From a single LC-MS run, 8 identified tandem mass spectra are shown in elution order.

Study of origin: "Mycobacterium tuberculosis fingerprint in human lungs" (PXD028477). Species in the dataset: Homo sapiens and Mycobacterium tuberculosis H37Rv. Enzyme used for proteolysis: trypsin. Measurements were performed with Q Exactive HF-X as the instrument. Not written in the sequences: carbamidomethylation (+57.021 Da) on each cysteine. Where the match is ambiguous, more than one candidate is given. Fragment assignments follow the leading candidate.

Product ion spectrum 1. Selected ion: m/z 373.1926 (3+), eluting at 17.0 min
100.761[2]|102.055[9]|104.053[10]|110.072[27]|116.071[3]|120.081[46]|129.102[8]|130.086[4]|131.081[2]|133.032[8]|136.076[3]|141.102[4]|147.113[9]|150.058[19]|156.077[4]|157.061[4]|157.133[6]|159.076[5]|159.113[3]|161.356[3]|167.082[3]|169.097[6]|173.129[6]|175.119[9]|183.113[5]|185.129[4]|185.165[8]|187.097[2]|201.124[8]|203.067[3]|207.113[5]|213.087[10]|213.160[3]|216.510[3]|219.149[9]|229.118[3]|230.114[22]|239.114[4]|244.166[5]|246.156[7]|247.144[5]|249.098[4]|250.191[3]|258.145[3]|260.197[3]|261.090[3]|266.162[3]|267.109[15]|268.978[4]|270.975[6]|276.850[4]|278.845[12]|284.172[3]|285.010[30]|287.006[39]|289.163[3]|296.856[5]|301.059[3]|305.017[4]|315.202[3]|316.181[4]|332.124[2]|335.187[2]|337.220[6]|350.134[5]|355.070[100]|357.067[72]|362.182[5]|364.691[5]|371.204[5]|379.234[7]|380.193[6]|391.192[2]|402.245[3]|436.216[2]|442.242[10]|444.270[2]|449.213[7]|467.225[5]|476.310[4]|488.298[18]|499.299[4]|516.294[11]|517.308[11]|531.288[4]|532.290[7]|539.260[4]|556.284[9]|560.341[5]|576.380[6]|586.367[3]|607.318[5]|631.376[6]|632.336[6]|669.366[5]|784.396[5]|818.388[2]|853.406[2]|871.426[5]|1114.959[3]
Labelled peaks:
120.081	immonium F
110.072	immonium H
442.242	y4
556.284	y5
147.113	y1
219.149	a2
129.102	y1-H2O
669.366	y6
371.204	y3
784.396	y7
247.144	b2
871.426	y8
130.086	y1-NH3
539.260	y5-NH3
284.172	y2
266.162	y2-H2O
436.216	y8²⁺
335.187	y6²⁺
Best hit: VFSDINASHK (0.99)
Calculated mass: 1116.5564 Da
Protein match: Serpin B7 (SERPINB7, O75635)
Position in protein: 83-92
Neutral mass: 1116.556 Da

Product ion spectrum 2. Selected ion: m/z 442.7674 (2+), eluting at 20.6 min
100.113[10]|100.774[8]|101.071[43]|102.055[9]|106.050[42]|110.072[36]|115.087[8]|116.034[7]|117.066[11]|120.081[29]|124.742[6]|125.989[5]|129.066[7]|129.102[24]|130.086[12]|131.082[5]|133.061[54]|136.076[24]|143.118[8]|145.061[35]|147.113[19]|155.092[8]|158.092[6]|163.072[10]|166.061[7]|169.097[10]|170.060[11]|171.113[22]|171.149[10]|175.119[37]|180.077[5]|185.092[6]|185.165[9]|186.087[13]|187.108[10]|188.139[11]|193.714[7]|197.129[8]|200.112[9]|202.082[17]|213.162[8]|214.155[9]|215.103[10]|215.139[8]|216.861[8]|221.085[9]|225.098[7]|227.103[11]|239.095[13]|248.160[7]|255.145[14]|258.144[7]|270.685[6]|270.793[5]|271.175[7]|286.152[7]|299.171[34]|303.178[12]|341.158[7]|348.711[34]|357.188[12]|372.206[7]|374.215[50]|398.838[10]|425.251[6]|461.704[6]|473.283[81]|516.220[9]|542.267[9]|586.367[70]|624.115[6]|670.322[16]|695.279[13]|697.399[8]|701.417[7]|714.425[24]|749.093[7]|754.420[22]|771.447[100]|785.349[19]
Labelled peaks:
771.447	y7
473.283	y4
586.367	y5
374.215	y3
101.071	immonium Q
175.119	y1
299.171	b3
714.425	y6
171.113	b2
754.420	y7-NH3
357.188	y3-NH3
303.178	y2
143.118	a2
697.399	y6-NH3
286.152	y2-NH3
271.175	a3
158.092	y1-NH3
Best hit: IGQLVAQR (0.99)
Calculated mass: 883.5240 Da
Protein match: D-3-phosphoglycerate dehydrogenase (serA, P9WNX3)
Position in protein: 152-159
Neutral mass: 883.520 Da

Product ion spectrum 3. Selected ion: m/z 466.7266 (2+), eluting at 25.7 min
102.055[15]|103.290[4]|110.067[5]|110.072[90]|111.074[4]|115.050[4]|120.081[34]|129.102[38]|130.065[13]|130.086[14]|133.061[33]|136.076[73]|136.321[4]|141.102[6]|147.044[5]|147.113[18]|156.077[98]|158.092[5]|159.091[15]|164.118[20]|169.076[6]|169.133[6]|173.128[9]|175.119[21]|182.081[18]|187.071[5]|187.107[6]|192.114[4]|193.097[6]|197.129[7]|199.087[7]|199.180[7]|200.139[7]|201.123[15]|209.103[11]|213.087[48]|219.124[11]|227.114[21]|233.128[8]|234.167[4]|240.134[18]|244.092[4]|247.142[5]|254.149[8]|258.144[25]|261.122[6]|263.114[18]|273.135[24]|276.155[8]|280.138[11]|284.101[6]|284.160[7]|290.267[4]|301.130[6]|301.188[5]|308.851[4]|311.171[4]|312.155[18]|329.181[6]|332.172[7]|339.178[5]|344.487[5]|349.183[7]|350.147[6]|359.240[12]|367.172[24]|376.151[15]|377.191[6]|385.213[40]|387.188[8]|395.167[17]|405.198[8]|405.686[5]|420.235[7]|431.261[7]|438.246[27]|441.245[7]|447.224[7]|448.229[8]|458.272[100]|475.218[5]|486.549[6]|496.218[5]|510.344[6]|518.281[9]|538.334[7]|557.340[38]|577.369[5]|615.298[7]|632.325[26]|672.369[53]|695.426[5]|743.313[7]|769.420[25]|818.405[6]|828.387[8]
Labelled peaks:
129.102	y1-H2O
632.325	y5
258.144	y2-H2O
273.135	a2
147.113	y1
159.091	immonium W
102.055	immonium E
130.086	y1-NH3
518.281	y4
276.155	y2
405.198	y3
387.188	y3-H2O
615.298	y5-NH3
818.405	y6
301.130	b2
284.101	b2-NH3
Best hit: NWNIEEK (0.90)
Calculated mass: 931.4399 Da
Protein match: Desmocollin-1 (DSC1, Q08554)
Position in protein: 618-624
Neutral mass: 931.439 Da

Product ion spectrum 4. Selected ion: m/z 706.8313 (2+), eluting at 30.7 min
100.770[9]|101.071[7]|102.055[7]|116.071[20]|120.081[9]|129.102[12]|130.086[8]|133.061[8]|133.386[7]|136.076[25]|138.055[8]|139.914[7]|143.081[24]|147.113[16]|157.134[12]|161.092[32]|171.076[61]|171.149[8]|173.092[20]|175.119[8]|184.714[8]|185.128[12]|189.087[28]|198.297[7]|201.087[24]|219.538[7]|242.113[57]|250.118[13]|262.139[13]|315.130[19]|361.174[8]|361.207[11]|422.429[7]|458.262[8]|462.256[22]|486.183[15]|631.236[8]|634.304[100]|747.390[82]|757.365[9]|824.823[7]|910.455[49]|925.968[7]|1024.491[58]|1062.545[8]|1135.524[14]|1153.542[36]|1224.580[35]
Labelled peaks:
634.304	y6
747.390	y7
171.076	b2-H2O
1024.491	y9
242.113	b3-H2O
910.455	y8
1153.542	y10
1224.580	y11
161.092	a2
189.087	b2
136.076	immonium Y
201.087	int. AE
462.256	y4
173.092	int. TA
315.130	int. AEN
147.113	y1
486.183	b5-NH3
1135.524	y10-H2O
262.139	y2
129.102	y1-H2O
361.207	y3
130.086	y1-NH3
102.055	immonium E
Best hit: STAENYLGDTVDK (0.99)
Calculated mass: 1411.6467 Da
Protein match: Hsp70 family protein (J8J21_20575, A0ABD4Q790)
Position in protein: 77-89
Neutral mass: 1411.648 Da

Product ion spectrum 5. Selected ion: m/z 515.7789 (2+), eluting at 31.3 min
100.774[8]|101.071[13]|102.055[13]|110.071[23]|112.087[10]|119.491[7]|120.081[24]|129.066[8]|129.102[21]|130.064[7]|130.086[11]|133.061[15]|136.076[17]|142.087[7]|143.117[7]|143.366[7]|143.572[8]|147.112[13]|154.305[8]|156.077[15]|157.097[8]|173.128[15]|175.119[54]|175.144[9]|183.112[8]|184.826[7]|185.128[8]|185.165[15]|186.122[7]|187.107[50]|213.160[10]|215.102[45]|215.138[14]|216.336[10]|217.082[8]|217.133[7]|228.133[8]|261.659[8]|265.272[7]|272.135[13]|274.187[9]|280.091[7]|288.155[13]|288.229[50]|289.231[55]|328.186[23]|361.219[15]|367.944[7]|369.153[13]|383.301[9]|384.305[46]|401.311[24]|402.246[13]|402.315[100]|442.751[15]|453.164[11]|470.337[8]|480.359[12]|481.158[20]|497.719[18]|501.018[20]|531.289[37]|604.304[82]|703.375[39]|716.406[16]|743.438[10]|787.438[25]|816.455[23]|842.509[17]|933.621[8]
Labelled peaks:
604.304	y6
175.119	y1
187.107	a2
215.102	b2
703.375	y7
816.455	y8
328.186	b3
361.219	y3
112.087	immonium R-NH3
274.187	y2
228.133	int. VGA
Best hit: DVLVGADSVR (0.85)
Calculated mass: 1029.5455 Da
Protein match: Synaptogyrin-2 (SYNGR2, O43760)
Position in protein: 137-146
Neutral mass: 1029.543 Da

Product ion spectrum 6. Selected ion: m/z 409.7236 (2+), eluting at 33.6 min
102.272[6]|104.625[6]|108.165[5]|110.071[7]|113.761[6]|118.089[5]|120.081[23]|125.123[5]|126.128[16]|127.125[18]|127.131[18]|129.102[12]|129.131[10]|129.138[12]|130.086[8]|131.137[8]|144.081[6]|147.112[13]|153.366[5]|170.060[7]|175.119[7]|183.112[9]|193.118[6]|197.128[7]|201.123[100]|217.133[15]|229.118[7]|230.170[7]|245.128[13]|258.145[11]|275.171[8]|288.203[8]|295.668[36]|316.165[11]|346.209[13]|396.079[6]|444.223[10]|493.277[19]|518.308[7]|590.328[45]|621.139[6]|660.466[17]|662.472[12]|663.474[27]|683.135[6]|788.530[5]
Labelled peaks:
201.123	a2
590.328	y5
295.668	y5²⁺
120.081	immonium F
493.277	y4
217.133	int. PF-CO
245.128	int. PF
346.209	y3
147.112	y1
129.102	y1-H2O
258.145	y2-NH3
316.165	int. PFA
444.223	int. PFAQ
275.171	y2
130.086	y1-NH3
229.118	b2
Best hit: DLPFAQK (0.90)
Calculated mass: 817.4334 Da
Protein match: Thiol peroxidase (tpx, P9WG35)
Position in protein: 84-90
Neutral mass: 817.433 Da

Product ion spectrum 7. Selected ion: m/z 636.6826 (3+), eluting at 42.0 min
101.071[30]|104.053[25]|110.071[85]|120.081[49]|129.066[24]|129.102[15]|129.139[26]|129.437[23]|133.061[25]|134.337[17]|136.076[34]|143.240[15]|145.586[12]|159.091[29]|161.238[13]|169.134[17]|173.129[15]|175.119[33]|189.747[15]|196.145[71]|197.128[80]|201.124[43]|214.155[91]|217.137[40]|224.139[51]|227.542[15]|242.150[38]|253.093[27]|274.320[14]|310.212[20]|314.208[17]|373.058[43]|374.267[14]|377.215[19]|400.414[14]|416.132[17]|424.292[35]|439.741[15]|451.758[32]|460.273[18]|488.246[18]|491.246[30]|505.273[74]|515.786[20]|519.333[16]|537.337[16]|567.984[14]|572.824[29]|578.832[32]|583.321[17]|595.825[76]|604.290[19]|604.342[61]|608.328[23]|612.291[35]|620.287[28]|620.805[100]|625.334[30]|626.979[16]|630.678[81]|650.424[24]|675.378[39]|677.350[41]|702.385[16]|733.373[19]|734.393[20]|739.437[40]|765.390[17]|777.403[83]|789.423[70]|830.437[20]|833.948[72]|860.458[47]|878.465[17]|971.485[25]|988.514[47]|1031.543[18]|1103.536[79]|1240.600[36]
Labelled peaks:
620.805	y11²⁺
214.155	a2
110.071	immonium H
777.403	y14²⁺
630.678	p-H2O³⁺
1103.536	y10
505.273	y4
833.948	y15²⁺
789.423	y7
604.342	y5
224.139	b2-H2O
988.514	y9
860.458	y8
201.124	int. IS
677.350	y12²⁺
675.378	y6
242.150	b2
1240.600	y11
612.291	y11-NH3²⁺
175.119	y1
451.758	b8-H2O²⁺
101.071	a1
253.093	int. HD
971.485	y9-NH3
650.424	b6-H2O
608.328	b11-H2O²⁺
515.786	b9-H2O²⁺
377.215	y3
1031.543	b9-NH3
488.246	y4-NH3
314.208	int. LIS
537.337	b5-H2O
702.385	b13²⁺
173.129	int. IS-CO
Best hit: QLISLIHDQANAVQTTR (0.99)
Calculated mass: 1907.0225 Da
Protein match: ESX-1 secretion-associated protein EspA (espA, P9WJE1)
Position in protein: 83-99
Neutral mass: 1907.026 Da

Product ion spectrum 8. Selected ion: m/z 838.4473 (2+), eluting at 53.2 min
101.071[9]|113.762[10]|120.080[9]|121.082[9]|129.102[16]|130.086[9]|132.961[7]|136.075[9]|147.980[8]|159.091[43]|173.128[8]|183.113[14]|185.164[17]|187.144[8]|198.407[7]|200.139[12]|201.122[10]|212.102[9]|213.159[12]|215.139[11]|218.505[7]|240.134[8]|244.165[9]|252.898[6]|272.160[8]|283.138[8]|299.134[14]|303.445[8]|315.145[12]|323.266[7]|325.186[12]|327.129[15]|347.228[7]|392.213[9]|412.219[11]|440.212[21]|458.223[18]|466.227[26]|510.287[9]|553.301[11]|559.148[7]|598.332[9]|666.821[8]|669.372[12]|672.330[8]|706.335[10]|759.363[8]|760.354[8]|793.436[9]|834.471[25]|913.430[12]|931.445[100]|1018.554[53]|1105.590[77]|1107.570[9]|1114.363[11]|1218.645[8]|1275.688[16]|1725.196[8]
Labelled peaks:
1105.590	y10
1018.554	y9
834.471	y7
440.212	b5-H2O
458.223	b5
1275.688	y12
129.102	y1-H2O
299.134	int. SPN
325.186	int. PNL
412.219	int. SPNL
553.301	y10²⁺
136.075	immonium Y
130.086	y1-NH3
510.287	y4
272.160	a3
672.330	int. PSPNLY
347.228	y3
Best hit: ADLTGISPSPNLYLSK (0.90)
Calculated mass: 1674.8829 Da
Protein match: Serpin B12 (SERPINB12, Q96P63)
Position in protein: 328-343
Neutral mass: 1674.880 Da
Probable co-eluting peptide: VLWQAAGPDTISGATIPQGEQSTGK, charge 3, m/z 838.09; its peaks: b2 213.159, y4 392.213, b5 598.332, b6 669.372, y7 706.335, y9 931.445